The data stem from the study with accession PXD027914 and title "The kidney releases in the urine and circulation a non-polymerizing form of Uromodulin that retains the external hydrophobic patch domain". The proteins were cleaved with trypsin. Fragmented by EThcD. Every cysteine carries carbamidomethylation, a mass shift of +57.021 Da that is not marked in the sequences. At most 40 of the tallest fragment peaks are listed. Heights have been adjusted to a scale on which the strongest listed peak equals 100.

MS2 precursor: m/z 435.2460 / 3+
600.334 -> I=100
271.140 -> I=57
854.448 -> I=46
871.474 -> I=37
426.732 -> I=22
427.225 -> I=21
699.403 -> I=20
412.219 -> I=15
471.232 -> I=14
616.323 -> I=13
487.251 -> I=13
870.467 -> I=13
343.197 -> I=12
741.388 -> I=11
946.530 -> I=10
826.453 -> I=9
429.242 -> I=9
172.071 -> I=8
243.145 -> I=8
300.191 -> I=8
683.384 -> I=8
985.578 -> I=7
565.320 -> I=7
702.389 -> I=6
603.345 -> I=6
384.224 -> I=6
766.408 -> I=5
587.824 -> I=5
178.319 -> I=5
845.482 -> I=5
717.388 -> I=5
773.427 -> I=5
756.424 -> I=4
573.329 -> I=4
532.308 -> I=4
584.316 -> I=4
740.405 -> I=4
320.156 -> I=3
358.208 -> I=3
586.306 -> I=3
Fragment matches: 573.329 (y11^2) | 702.389 (z6) | 773.427 (z7 +A) | 985.578 (z9 +LV) | 565.320 (z11^2 +SG) | 320.156 (c4) | 532.308 (c6 +LV) | 603.345 (c7 +A) | 717.388 (c8 +N) | 845.482 (c9 +K) | 946.530 (c10 +T) | 587.824 (c12^2 +EV) | 429.242 (prec-18^3)
Assignment: TGSGLVANKTEVK (confident, 99%)
Modified residues: none
Calculated mass: 1302.7143 Da
Mass error: +1.4 ppm
Matched intensity: 14%
Precursor neutral mass: 1302.716 Da
Stretches of unproven order: T1-G2, S3-G4, L5-V6, E11-V12
Probably co-isolated: NGVIEGGPK, charge 2, m/z 435.74; its peaks: 172.071 (b2) | 271.140 (b3) | 358.208 (y4) | 384.224 (b4) | 487.251 (y5) | 600.334 (y6) | 699.403 (y7) | 756.424 (y8)